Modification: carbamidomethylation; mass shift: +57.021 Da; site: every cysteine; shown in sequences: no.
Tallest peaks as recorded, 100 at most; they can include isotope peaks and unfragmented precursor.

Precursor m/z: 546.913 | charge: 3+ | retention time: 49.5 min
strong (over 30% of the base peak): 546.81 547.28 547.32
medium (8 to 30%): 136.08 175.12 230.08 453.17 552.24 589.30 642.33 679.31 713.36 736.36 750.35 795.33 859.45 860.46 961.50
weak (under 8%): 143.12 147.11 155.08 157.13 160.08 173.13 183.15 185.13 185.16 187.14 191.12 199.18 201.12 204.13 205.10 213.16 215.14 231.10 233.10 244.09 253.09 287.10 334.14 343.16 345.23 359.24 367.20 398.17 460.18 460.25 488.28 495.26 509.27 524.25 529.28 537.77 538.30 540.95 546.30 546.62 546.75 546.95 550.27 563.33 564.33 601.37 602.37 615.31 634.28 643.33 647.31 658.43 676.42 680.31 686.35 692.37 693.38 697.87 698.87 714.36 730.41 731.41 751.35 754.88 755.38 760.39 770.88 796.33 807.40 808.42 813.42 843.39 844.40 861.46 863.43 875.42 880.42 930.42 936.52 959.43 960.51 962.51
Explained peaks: 147.11 -> y1 | 204.13 -> y2 | 367.20 -> y3 | 495.26 -> y4 | 642.33 -> y5 | 713.36 -> y6 | 844.40 -> y7 | 959.43 -> y8 | 253.09 -> b2 | 453.17 -> b4 | 552.24 -> b5 | 795.33 -> b7 | 398.17 -> b7^2+ | 524.25 -> a5 | 343.16 -> VQD internal | 136.08 -> imm Y | 643.33 -> y5 isotope | 714.36 -> y6 isotope | 796.33 -> b7 isotope
Possible peptides:
1. HDAEVQDMAFQYGK | 0.99
Theoretical neutral mass: 1637.7144 Da; Explained intensity: 20%; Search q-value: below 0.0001; Precursor neutral mass: 1637.717 Da

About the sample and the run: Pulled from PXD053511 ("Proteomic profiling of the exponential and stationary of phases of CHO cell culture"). The material is from Cricetulus griseus. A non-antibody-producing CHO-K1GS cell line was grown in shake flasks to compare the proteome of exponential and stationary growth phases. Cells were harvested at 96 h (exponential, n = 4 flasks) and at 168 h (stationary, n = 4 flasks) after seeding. Experimental condition: strain: CHO-K1GS (non-antibody producing); material: cell pellet; medium: CD FortiCHO with 4 mM L-glutamine; treatment: cycloheximide before harvest; dose: 100 µg/ml for 5 min; time: 96 h (exponential phase). Peptides were generated by digestion with trypsin. Acquisition: HCD on Orbitrap Eclipse.